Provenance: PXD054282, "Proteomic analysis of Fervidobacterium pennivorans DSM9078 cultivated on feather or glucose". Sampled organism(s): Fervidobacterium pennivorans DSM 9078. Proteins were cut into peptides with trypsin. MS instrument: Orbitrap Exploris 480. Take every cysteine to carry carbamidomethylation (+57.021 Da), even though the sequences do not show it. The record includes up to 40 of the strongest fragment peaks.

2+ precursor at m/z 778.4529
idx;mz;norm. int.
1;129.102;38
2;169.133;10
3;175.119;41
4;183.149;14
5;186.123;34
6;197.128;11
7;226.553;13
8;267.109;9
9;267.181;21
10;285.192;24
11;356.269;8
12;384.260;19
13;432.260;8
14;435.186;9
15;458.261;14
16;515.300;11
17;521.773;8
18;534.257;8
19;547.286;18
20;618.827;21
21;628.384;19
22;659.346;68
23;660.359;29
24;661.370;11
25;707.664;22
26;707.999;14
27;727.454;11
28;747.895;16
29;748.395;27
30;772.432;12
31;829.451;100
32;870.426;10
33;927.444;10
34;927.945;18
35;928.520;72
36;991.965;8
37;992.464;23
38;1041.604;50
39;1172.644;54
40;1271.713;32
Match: GKVVMLVGIPGTSAAR
Reliability: 99%
Chemical formula: C68H122N20O19S
Mass error: -0.2 ppm
Share of listed intensity explained: 60%
Bond coverage: 9 of 15
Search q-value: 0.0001
Protein: Monosaccharide ABC transporter substrate-binding protein, CUT2 family (Ferpe_0154, H9U9W4)
Species: Fervidobacterium pennivorans
Neutral mass: 1554.891 Da
Stretches of unproven order: G1-K2, P10-A15
Identified fragments: 175.119 = y1; 186.123 = b2; 267.181 = b3-H2O; 285.192 = b3; 384.260 = b4; 515.300 = b5; 628.384 = b6; 659.346 = y7; 727.454 = b7; 772.432 = y8; 829.451 = y9; 928.520 = y10; 1041.604 = y11; 1172.644 = y12; 1271.713 = y13